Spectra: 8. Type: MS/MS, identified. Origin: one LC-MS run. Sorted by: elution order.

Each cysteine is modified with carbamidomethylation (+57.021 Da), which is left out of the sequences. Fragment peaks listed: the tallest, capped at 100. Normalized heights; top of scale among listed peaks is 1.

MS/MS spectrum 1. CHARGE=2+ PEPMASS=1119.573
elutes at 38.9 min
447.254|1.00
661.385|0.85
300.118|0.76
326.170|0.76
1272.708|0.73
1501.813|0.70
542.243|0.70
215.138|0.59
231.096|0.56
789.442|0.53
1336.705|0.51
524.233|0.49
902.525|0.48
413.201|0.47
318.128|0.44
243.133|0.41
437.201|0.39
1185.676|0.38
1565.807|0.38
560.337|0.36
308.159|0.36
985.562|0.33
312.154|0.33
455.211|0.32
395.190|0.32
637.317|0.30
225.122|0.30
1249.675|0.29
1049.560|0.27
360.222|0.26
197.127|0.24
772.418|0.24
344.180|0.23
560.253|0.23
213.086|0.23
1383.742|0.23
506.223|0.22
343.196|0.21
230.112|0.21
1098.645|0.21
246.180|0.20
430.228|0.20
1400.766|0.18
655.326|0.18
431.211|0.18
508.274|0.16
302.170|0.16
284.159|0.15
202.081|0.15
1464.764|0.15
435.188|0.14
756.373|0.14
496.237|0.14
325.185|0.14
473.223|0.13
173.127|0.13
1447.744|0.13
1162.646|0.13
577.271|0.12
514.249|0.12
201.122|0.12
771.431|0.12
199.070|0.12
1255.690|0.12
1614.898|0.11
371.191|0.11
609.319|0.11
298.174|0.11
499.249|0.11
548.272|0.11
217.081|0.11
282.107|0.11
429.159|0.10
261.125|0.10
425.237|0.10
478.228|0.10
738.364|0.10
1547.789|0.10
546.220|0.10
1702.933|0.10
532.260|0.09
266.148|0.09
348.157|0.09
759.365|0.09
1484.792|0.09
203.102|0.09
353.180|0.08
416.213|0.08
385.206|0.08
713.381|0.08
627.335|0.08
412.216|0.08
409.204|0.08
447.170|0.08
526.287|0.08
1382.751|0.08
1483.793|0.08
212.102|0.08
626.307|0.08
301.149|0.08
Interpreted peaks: 173.127: int(SI-CO) | 199.070: int(ES-H2O) | 201.122: int(SI) | 202.081: int(SN) | 203.102: int(TE-CO) | 212.102: int(TQ-H2O) | 213.086: int(TE-H2O) | 215.138: a2+ | 217.081: int(ES) | 225.122: b2-H2O+ | 230.112: int(TQ) | 231.096: int(TE) | 243.133: b2+ | 246.180: y2+ | 261.125: int(LM[Oxidation]) | 284.159: int(SIT-H2O) | 300.118: int(TES-H2O) | 301.149: int(SNV) | 302.170: int(SIT) | 318.128: int(TES) | 326.170: b3-H2O+ | 343.196: y3-NH3+ | 344.180: b3+ | 348.157: int(SLM[Oxidation]) | 360.222: y3+ | 416.213: int(QSSL) | 430.228: y4-NH3+ | 431.211: int(LTES) | 435.188: int(SSLM[Oxidation]) | 447.254: y4+ | 455.211: b4-H2O+ | 473.223: b4+ | 532.260: a5+ | 542.243: b5-H2O+ | 560.253: b5+ | 560.337: y5+ | 655.326: b6-H2O+ | 661.385: y6+ | 756.373: b7-H2O+ | 771.431: y7-H2O+ | 772.418: y7-NH3+ | 789.442: y7+ | 902.525: y8+ | 985.562: y9-CH4SO+ | 1049.560: y9+ | 1098.645: y10-CH4SO+ | 1162.646: y10+ | 1185.676: y11-CH4SO+ | 1249.675: y11+ | 1272.708: y12-CH4SO+ | 1336.705: y12+ | 1400.766: y13-CH4SO+ | 1447.744: y13-NH3+ | 1464.764: y13+ | 1501.813: y14-CH4SO+ | 1547.789: y14-H2O+ | 1565.807: y14+ | 1614.898: y15-CH4SO+
Proposed sequence: ELTESITQSSLM[Oxidation]IQTLSNVK
Confidence in the match: high, 99%
Alternatives: none

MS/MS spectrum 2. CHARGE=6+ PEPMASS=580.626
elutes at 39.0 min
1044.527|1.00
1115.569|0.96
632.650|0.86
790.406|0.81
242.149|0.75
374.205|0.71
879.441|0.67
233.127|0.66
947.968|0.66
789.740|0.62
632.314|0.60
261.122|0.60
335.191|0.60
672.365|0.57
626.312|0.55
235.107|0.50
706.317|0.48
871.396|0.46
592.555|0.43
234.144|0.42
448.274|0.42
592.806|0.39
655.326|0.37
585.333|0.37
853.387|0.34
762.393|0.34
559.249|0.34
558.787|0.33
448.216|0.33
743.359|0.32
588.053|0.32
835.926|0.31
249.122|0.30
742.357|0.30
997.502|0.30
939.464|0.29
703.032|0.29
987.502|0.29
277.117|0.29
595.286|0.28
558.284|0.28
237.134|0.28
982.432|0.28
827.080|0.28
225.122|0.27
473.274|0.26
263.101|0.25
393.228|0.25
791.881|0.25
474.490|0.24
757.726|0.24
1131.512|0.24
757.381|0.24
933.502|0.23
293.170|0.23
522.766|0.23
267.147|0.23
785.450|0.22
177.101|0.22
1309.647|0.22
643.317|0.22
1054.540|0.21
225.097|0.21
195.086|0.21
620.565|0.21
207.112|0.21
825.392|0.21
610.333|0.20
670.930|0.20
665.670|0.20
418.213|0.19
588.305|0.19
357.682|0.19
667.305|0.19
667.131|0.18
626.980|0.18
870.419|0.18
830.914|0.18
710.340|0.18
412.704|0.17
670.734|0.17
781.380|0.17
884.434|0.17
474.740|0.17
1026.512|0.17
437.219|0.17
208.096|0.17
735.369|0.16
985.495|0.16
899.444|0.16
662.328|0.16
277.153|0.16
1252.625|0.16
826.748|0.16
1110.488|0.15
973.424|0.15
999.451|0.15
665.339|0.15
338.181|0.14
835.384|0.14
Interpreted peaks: 195.086: int(GH) | 207.112: int(SF-CO) | 225.097: int(HS) | 225.122: b2-NH3+ | 233.127: int(PY-CO) | 234.144: y2+ | 235.107: int(SF) | 237.134: int(VH) | 242.149: b2+ | 249.122: int(FT) | 261.122: int(PY) | 263.101: int(DF) | 277.117: int(FE) | 277.153: int(YL) | 293.170: y5++ | 335.191: y3+ | 338.181: int(ISH) | 374.205: int(PYL) | 393.228: y7++ | 418.213: y12+++ | 437.219: y13+++ | 448.216: int(GFKD) | 448.274: y4+ | 473.274: int(PYLV) | 522.766: y10++ | 558.284: y11++ | 558.787: y11++ isotope | 585.333: y5+ | 610.333: int(PYLVH) | 632.314: y18+++ | 632.650: y18+++ isotope | 655.326: y13++ | 665.339: y19+++ | 665.670: y19+++ isotope | 672.365: y6+ | 703.032: y20+++ | 757.381: y21+++ | 762.393: y15++ | 785.450: y7+ | 789.740: y22+++ | 835.926: y16++ | 879.441: y17++ | 939.464: y18-NH3++ | 947.968: y18++ | 987.502: y9+ | 997.502: y19++ | 1026.512: y10-H2O+ | 1044.527: y10+ | 1115.569: y11+ | 1252.625: y12+ | 1309.647: y13+
Proposed sequence: IQGFKDFFEPYLVHSFTIGHAGSDISHLTSK
Confidence in the match: high, 99%
Alternatives: none

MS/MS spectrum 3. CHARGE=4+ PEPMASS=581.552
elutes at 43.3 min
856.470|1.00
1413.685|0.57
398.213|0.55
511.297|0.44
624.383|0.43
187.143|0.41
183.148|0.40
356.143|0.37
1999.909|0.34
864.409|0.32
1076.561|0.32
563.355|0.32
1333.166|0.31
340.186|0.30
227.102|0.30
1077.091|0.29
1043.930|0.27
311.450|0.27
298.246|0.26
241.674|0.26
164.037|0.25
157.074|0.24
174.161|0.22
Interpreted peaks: 187.143: a2+ | 227.102: int(PE) | 340.186: int(PIE) | 356.143: int(PEE) | 398.213: y4+ | 511.297: y5+ | 624.383: y6+ | 856.470: y8+ | 1413.685: y13+
Proposed sequence: ITDPIEKIPEEAMTMILHGGK
Confidence in the match: fairly high, 90%
Alternatives: none

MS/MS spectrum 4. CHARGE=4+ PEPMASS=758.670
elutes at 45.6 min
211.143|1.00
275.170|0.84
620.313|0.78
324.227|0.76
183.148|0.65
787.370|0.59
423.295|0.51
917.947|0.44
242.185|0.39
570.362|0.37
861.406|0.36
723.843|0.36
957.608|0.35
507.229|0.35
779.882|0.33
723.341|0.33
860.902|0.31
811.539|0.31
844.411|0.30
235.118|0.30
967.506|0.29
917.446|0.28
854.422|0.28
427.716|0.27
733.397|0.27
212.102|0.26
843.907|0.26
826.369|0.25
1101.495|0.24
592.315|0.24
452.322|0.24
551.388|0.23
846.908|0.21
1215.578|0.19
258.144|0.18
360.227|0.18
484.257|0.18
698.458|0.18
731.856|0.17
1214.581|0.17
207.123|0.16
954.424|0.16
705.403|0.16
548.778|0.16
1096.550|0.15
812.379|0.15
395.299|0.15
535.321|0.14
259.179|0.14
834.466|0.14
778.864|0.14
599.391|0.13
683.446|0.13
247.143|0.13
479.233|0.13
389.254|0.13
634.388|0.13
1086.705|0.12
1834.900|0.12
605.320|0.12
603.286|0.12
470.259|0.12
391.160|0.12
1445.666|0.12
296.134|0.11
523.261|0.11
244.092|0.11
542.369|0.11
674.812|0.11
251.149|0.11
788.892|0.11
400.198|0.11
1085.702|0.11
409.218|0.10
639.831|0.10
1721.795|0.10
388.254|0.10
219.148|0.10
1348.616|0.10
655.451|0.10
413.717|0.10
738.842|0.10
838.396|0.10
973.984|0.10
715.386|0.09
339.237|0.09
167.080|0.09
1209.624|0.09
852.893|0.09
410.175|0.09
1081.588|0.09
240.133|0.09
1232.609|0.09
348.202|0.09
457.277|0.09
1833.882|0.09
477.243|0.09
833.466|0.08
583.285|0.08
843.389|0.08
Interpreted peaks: 183.148: a2+ | 211.143: b2+ | 258.144: y2-NH3+ | 275.170: y2+ | 296.134: int(TGH) | 324.227: int(PLI) | 339.237: int(IKP) | 348.202: int(HLP) | 360.227: int(IVF) | 388.254: y3+ | 389.254: int(FIK) | 391.160: int(FDQ) | 409.218: int(TGHL) | 410.175: int(NTGH) | 423.295: int(PLIV) | 452.322: int(IKPL) | 477.243: int(PHIE) | 484.257: b9++ | 507.229: int(PNTGH) | 535.321: y4+ | 570.362: int(PLIVF) | 592.315: a6+ | 603.286: b6-NH3+ | 605.320: b11++ | 620.313: b6+ | 634.388: y5+ | 639.831: b12-H2O++ | 683.446: int(PLIVFL) | 705.403: a7+ | 715.386: b7-H2O+ | 733.397: b7+ | 779.882: b14++ | 843.907: b15++ | 844.411: b15++ isotope | 917.446: b16++ | 917.947: b16++ isotope | 957.608: y8+ | 967.506: b9+ | 973.984: b17++ | 1085.702: y9+ | 1086.705: y9+ isotope | 1209.624: b11+ | 1833.882: b16+ | 1834.900: b16+ isotope
Proposed sequence: IPNTGHLPHIESFDQFIKPLIVFLKQ
Confidence in the match: high, 98%
Alternatives: none

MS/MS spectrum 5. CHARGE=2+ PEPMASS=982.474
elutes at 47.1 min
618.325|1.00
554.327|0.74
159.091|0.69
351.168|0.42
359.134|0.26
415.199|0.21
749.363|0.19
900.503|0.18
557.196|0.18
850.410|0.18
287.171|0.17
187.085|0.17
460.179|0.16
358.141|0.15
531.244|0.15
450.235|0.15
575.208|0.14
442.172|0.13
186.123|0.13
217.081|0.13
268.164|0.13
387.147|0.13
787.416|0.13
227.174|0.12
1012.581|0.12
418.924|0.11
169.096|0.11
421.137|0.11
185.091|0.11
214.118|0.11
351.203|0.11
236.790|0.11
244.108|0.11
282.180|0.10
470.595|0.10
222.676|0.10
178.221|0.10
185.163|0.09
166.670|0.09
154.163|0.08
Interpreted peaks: 159.091: immonium W | 169.096: int(PA) | 186.123: y2-H2O+ | 217.081: int(TD) | 227.174: int(II) | 244.108: int(GW) | 268.164: int(PAV) | 287.171: y3-CH4SO+ | 351.168: y3+ | 359.134: b3+ | 415.199: int(PAVM[Oxidation]) | 442.172: b4-H2O+ | 450.235: y4+ | 460.179: b4+ | 554.327: y6-CH4SO+ | 557.196: b5-H2O+ | 575.208: b5+ | 618.325: y6+ | 749.363: y7+ | 850.410: y8+ | 1012.581: y10-CH4SO+
Proposed sequence: DGWTDVDVIITMPAVM[Oxidation]GK
Confidence in the match: fairly high, 90%
Alternatives: none

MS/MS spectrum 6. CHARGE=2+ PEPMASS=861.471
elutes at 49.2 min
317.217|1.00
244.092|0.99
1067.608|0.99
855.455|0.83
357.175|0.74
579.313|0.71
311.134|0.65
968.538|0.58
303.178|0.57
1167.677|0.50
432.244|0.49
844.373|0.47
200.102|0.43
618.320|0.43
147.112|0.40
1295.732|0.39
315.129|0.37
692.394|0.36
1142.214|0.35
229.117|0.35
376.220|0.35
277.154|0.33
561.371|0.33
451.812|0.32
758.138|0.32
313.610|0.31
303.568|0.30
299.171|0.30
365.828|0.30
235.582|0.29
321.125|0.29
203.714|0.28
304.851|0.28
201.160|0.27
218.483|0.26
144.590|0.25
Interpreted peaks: 147.112: y1+ | 229.117: b2+ | 299.171: int(AQV) | 315.129: int(DQA) | 317.217: y3+ | 357.175: b3+ | 376.220: int(VIY) | 432.244: y4+ | 579.313: y5+ | 692.394: y6+ | 855.455: y7+ | 968.538: y8+ | 1067.608: y9+
Proposed sequence: IDQAQVVIYLFDGLK
Confidence in the match: high, 99%
Alternatives: none

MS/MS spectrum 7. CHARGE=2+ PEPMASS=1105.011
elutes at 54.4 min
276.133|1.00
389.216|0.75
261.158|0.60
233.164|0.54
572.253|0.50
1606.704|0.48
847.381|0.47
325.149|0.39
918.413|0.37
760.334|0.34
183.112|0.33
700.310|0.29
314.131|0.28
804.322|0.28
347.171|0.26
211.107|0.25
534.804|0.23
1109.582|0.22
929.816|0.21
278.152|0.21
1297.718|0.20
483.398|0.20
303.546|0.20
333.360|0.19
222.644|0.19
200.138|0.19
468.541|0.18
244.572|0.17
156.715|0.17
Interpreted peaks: 233.164: a2+ | 261.158: b2+ | 276.133: int(FQ) | 278.152: y2+ | 314.131: int(PSE) | 347.171: int(AFQ) | 389.216: b3+ | 572.253: y4+ | 700.310: y5+ | 847.381: y6+ | 918.413: y7+ | 1606.704: y13+
Proposed sequence: IFQVDPSEMMLAFQYMMK
Confidence in the match: fairly high, 90%
Alternatives: none

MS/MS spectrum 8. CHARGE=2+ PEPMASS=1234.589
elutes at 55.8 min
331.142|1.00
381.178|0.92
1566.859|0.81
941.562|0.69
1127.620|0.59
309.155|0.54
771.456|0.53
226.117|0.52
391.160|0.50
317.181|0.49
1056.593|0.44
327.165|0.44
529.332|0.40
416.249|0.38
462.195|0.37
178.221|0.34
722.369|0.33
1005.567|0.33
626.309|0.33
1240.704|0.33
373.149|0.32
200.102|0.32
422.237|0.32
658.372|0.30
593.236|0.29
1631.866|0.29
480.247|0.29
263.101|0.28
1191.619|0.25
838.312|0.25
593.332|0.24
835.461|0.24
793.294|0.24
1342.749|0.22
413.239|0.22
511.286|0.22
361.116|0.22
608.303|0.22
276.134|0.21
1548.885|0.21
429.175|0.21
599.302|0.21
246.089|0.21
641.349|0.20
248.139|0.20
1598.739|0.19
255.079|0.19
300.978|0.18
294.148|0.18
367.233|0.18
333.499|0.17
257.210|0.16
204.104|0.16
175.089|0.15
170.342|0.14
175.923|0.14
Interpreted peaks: 175.089: a2+ | 294.148: y2+ | 309.155: int(PQT-H2O) | 317.181: y3-CH4SO+ | 327.165: int(PQT) | 331.142: b3+ | 361.116: int(DMN) | 381.178: y3+ | 391.160: int(QFD) | 413.239: int(GILE) | 416.249: y4-CH4SO+ | 462.195: int(AQFD) | 480.247: y4+ | 511.286: int(PQTIA) | 529.332: y5-CH4SO+ | 593.236: b5+ | 593.332: y5+ | 626.309: int(PQTIAD) | 658.372: y6-CH4SO+ | 722.369: y6+ | 771.456: y7-CH4SO+ | 835.461: y7+ | 838.312: b7+ | 941.562: y9-CH4SO+ | 1005.567: y9+ | 1056.593: y10-CH4SO+ | 1127.620: y11-CH4SO+ | 1191.619: y11+ | 1240.704: y12-CH4SO+ | 1566.859: y15-CH4SO+
Proposed sequence: MAQFDMNPQTIADGILELVSM[Oxidation]K
Confidence in the match: high, 99%
Alternatives: none

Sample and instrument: Organism(s): Flavobacterium johnsoniae UW101. Proteolysis was carried out with trypsin. Which instrument? Orbitrap Fusion Lumos.